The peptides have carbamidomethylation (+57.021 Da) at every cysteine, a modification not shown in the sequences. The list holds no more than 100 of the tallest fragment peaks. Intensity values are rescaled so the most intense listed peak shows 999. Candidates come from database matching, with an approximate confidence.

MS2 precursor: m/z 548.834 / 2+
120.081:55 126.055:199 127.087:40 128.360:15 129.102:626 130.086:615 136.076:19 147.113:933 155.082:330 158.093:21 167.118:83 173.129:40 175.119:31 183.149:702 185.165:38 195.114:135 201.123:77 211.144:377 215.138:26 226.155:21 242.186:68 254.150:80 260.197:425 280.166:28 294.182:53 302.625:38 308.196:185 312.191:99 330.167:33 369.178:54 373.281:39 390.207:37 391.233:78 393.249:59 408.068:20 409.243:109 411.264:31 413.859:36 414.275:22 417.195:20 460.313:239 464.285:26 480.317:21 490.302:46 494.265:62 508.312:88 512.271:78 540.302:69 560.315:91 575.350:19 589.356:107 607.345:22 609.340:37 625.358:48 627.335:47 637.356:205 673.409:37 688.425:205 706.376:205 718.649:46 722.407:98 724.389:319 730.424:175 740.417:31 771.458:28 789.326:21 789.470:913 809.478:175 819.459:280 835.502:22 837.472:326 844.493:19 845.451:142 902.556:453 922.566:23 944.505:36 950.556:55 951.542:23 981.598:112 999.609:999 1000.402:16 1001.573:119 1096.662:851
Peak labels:
mz,ion
147.11,y1 +K
260.20,y2 +L
373.28,y3 +L
460.31,y4 +S
589.36,y5 +E
688.43,y6 +V
789.47,y7 +T
902.56,y8 +L
999.61,y9 +P
195.11,b2 +PP
308.20,b3 +L
409.24,b4 +T
508.31,b5 +V
637.36,b6 +E
724.39,b7 +S
837.47,b8 +L
950.56,b9 +L
129.10,y1-H2O
130.09,y1-NH3
242.19,y2-H2O
771.46,y7-H2O
981.60,y9-H2O
391.23,b4-H2O
490.30,b5-H2O
706.38,b7-H2O
819.46,b8-H2O
167.12,a2
480.32,a5
809.48,a8
922.57,a9
1096.66,precursor
173.13,int TV-CO
183.15,int PL-CO
201.12,int TV
211.14,int PL
215.14,int LT
294.18,int PLT-H2O
312.19,int PLT
330.17,int TVE
411.26,int PLTV
417.20,int TVES
540.30,int PLTVE
627.34,int PLTVES
Shortlist:
  PPLTVESLLK, high, 99%
Calculated monoisotopic mass: 1095.6540 Da
Matched intensity: 82%
Observed mass: 1095.653 Da
Peptide ends: one end was not made by the enzyme

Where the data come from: Species: Brachypodium distachyon. Conditions of this sample: material: leaf; health: healthy; extract: co-immunoprecipitation eluate, in-gel trypsin digest. Protein digestion was performed with trypsin. Recorded on Q Exactive HF. Fragments with a clear isotope pattern were recalculated as singly charged ions.